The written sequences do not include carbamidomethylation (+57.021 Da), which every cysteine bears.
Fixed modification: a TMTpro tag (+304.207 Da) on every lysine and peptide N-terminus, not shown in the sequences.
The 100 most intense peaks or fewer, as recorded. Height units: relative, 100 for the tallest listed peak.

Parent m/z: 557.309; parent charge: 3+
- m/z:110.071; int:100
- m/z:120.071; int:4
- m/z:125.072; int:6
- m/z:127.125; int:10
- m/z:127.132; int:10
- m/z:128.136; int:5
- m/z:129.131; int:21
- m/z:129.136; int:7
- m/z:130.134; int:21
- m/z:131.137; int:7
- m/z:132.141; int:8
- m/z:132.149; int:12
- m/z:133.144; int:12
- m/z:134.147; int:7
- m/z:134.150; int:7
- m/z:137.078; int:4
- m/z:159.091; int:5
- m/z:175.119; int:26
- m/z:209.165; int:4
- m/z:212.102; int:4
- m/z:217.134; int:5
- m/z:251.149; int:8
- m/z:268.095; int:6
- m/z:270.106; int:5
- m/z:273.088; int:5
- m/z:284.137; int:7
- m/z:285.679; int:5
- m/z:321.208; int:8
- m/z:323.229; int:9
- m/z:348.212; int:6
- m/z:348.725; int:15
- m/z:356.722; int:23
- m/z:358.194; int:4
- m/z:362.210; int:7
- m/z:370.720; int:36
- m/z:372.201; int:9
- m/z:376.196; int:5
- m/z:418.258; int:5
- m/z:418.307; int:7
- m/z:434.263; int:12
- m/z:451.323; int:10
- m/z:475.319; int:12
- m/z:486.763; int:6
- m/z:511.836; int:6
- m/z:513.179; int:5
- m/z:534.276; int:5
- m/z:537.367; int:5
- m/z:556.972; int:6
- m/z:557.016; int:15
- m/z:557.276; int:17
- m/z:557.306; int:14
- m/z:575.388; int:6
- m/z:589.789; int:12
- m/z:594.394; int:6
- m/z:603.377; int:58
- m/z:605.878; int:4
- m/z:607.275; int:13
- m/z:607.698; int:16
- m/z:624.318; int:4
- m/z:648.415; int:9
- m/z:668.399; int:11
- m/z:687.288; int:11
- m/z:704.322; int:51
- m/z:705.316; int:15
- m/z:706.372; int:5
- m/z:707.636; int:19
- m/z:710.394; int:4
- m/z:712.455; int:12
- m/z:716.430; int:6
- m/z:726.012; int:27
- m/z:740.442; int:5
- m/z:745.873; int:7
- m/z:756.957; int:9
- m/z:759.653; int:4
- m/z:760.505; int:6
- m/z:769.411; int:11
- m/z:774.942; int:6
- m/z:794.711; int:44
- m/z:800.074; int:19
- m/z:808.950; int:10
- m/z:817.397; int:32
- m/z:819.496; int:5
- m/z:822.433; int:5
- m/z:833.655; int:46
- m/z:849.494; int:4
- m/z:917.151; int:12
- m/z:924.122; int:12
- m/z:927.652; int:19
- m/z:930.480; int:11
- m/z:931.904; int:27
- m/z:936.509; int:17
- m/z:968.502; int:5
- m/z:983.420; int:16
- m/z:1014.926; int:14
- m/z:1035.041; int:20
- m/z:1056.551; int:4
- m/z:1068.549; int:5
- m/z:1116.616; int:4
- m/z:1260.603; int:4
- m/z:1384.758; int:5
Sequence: LGQHLLPWMDR
Reliability: 0.99
Modifications: only the fixed ones; Elemental formula: C70[13C]7H121N19[15N]2O18S; Calculated monoisotopic mass: 1668.9095 Da; Share of listed intensity explained: 43%; Bonds covered: 7 of 10; Taxon: Homo sapiens; Measured neutral mass: 1668.905 Da; Residues the ladder does not order: L1-G2, W8-D10
Peak identities:
110.071: immonium H
127.125: tag reporter
127.132: tag reporter
128.136: tag reporter
129.131: tag reporter
129.136: tag reporter
130.134: tag reporter
131.137: tag reporter
132.141: tag reporter
132.149: tag reporter
133.144: tag reporter
134.147: tag reporter
134.150: tag reporter
159.091: immonium W
175.119: y1
362.210: b4-NH3++
370.720: b4++
418.258: b5-H2O++
475.319: b2
534.276: y8++
557.306: prec+++
575.388: a3
589.789: y9-NH3++
603.377: b3
607.275: y4
687.288: y5-NH3
704.322: y5
740.442: b4
817.397: y6
930.480: y7

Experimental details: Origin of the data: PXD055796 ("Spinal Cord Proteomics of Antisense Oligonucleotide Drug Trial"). The sample analysed here came from Homo sapiens. Digestion of the proteins employed trypsin. Instrument = Orbitrap Astral; fragmentation = HCD.